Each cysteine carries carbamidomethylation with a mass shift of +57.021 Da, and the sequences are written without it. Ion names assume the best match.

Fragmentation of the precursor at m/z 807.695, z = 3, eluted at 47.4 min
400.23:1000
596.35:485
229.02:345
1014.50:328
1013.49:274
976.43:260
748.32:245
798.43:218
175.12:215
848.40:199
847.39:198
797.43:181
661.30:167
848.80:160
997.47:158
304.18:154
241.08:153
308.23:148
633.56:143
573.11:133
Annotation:
m/z 175.12: y1
m/z 400.23: y3
m/z 596.35: y5
m/z 661.30: b5
m/z 748.32: b6
m/z 797.43: y7
m/z 847.39: b7
m/z 848.40: b7 isotope
m/z 976.43: b8
m/z 1013.49: y9
m/z 1014.50: y9 isotope
Interpretation: REPYDSVEESSESENSPVPQR - 0.90
Modifications: none | Matched intensity: 69% | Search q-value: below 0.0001 | Protein match: Protein piccolo (PCLO, Q9Y6V0) | Species: Homo sapiens | Precursor neutral mass: 2420.063 Da | Residues the ladder does not order: R1-D5, E9-E12, S13-E14, N15-S16, P17-V18, P19-Q20

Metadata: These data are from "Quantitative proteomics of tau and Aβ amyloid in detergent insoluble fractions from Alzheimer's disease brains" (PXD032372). Source species: Homo sapiens. Recorded for this sample: material: frontal cortex; clinical group: Alzheimer's disease. Enzymatic digestion was performed using trypsin. The measurements used Orbitrap Eclipse as the mass spectrometer and HCD for fragmentation.